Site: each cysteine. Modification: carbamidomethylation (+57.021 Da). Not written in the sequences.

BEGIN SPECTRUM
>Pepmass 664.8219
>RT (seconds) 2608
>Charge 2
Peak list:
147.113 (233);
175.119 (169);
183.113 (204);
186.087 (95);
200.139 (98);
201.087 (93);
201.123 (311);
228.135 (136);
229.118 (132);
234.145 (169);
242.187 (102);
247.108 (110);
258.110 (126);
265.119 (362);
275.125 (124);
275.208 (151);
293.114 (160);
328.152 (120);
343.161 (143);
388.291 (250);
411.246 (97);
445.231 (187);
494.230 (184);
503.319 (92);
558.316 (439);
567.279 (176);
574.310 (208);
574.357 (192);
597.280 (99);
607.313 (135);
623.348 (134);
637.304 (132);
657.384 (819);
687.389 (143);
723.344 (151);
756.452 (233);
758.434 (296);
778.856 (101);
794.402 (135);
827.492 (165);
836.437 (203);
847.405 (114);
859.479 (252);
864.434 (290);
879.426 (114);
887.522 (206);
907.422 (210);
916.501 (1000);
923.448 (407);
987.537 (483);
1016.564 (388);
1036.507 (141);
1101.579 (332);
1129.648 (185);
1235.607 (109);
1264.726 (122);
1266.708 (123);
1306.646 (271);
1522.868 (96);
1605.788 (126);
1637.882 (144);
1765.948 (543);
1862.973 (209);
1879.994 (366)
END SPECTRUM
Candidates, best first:
1) EYIEQVDAYAK - strong
Modified residues: none
Elemental formula: C60H89N13O21
Calculated mass: 1327.6296 Da
Intensity explained: 14%
Backbone bonds with an ion: 5 of 10
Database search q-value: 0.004
Protein: bis(5'-nucleosyl)-tetraphosphatase (symmetrical) (FUT82_07495, A0A0B7GVB8)
Observed mass: 1327.629 Da
Fragment matches:
- y1, 147.113
- y2-H2O, 200.139
- y2-NH3, 201.123
- a2, 265.119
- b2, 293.114
- y5, 567.279
- y7, 794.402
- y8, 923.448
Likely co-fragmented peptide: INGADKQHIEEAIADLKK (3+, m/z 665.03): b2 228.135, y2 275.208, y3 388.291, y4 503.319, y5 574.357, b8 864.434, y8 887.522, y9 1016.564, y10 1129.648, b11 1235.607, y11 1266.708, b12 1306.646, y13 1522.868, b15 1605.788, y14 1637.882, y16 1765.948, y17 1879.994

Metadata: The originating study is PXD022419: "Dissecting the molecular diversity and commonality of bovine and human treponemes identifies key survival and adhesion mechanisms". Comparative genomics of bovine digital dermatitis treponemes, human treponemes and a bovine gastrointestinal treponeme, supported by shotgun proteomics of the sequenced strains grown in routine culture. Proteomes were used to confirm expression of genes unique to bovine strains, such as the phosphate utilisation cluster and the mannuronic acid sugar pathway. Experimental condition: organism: Treponema phagedenis; material: cell pellet. Proteolytic enzyme: trypsin. Which instrument? Q Exactive.